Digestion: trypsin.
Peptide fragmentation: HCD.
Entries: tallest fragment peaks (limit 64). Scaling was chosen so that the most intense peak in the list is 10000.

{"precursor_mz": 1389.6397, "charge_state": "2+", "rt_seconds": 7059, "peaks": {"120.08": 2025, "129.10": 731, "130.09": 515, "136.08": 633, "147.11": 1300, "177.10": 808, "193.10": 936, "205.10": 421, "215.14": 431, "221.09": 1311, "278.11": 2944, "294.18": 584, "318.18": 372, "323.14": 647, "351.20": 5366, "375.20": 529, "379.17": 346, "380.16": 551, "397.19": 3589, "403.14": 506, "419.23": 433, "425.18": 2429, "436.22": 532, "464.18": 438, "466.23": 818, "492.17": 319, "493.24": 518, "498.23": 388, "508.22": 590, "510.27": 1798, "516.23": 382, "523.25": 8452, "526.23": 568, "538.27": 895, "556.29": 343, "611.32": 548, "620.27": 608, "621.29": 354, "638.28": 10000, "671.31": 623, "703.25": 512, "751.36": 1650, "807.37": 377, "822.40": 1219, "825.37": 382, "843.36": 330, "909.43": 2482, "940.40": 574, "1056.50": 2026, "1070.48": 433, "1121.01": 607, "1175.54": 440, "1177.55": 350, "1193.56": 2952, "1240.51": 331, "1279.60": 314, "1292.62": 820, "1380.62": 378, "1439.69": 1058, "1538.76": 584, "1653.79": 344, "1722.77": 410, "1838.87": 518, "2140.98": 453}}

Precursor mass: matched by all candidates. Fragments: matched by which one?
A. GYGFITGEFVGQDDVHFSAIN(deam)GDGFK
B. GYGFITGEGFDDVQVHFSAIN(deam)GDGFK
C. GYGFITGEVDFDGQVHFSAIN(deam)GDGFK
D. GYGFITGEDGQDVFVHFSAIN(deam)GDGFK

D (GYGFITGEDGQDVFVHFSAIN(deam)GDGFK). A count of matched b and y ions gives 23 for A, 23 for B, 23 for C and 29 for D.

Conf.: almost certain
What each peak is: {"imm. F": 120.08, "y1-H2O": 129.10, "y1-NH3": 130.09, "imm. Y": 136.08, "y1": 147.11, "internal GF-CO": 177.10, "a2": 193.10, "internal GF": 205.10, "internal IT": 215.14, "b2": 221.09, "b3": 278.11, "y2": 294.18, "internal GFI": 318.18, "y3": 351.20, "a4": 397.19, "internal TGED": 403.14, "internal GFIT": 419.23, "b4": 425.18, "y4": 466.23, "a5": 510.27, "y5": 523.25, "b5": 538.27, "y6-H2O": 620.27, "y6": 638.28, "y7": 751.36, "b8-H2O": 807.37, "y8": 822.40, "b8": 825.37, "y9": 909.43, "b9": 940.40, "y10": 1056.50, "y20++": 1070.48, "y21++": 1121.01, "y11-H2O": 1175.54, "y22++": 1177.55, "y11": 1193.56, "b12": 1240.51, "y24++": 1279.60, "y12": 1292.62, "prec-H2O++": 1380.62, "y13": 1439.69, "y14": 1538.76, "y15": 1653.79, "b16": 1722.77, "y17": 1838.87, "b20": 2140.98}